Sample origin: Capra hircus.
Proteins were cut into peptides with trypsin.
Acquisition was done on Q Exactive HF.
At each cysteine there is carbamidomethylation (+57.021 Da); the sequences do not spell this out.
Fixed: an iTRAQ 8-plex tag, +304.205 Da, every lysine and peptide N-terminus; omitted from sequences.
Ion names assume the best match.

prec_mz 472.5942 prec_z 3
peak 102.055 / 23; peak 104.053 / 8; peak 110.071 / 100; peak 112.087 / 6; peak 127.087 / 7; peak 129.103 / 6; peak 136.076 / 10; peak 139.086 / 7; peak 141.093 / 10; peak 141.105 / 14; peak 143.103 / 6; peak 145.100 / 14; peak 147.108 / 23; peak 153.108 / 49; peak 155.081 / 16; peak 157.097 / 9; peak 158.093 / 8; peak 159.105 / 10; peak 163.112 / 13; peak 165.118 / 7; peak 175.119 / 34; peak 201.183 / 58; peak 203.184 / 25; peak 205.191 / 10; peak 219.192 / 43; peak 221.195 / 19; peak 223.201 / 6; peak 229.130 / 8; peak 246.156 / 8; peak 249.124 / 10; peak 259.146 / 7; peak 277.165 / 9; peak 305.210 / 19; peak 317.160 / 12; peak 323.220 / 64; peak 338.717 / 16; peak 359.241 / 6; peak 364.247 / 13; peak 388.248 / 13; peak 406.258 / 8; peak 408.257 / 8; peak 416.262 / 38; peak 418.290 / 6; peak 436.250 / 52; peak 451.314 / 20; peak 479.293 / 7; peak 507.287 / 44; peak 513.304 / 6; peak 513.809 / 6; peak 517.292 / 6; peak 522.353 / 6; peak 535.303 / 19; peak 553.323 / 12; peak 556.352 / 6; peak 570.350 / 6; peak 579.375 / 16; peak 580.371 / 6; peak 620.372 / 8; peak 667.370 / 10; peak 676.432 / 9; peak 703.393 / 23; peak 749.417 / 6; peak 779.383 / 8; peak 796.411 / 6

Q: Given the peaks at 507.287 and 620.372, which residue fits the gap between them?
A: A gap of 113.085 fits leucine or isoleucine (L/I), residue mass 113.084.

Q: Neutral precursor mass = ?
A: 1414.761 Da, calculated as (m/z − 1.00728) × 3.

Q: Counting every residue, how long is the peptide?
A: The peptide is 10 residues long.

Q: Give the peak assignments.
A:
H immonium	110.071
b1	436.250
b2	507.287
y4	416.262
y1	175.119
E immonium	102.055
whole tag	305.210
y5	553.323
y6	667.370
y5(2+)	277.165
M immonium	104.053
b3	620.372
y1-NH3	158.093
y2-NH3	229.130
a1	408.257
y7-NH3	779.383
y2	246.156
a2	479.293
R-NH3 immonium	112.087
y3	359.241
y7	796.411
b4	749.417

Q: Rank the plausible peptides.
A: MALENHGLAR (confidence 99%)

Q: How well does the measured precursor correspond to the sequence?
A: Calc. m/z 472.5959, error -3.5 ppm.

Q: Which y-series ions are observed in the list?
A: y1, y2, y3, y4, y5, y6 and y7.

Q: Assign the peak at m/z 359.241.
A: Assignment for m/z 359.241: y3, i.e. the last 3 residues (LAR), charge 1+.

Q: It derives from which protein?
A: Inter-alpha-trypsin inhibitor heavy chain H3 (ITIH3, A0A452FZW8), residues 438 to 447; the same sequence is also encoded elsewhere (other genes: 10).